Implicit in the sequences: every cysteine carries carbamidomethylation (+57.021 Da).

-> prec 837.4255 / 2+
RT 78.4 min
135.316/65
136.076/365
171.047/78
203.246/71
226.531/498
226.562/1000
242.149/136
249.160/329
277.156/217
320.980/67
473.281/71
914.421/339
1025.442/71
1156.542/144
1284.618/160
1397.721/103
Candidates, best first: {"YLLGALEPSAYDAYK": "90%"}
Modifications: none
Intensity explained: 50%
Bond coverage: 4 of 14
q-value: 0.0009
Explained peaks:
914.421	y8
1156.542	y10
1284.618	y12
1397.721	y13
277.156	b2
1025.442	y9-H2O
249.160	a2
242.149	int. LGA
136.076	Y immonium

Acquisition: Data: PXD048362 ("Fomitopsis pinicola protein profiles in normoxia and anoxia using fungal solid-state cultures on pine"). Species of origin: Fomitopsis pinicola. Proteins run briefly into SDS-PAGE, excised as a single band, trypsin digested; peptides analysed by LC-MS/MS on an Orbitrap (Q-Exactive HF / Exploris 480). Digestion enzyme: trypsin. The spectra were recorded on Orbitrap Exploris 480.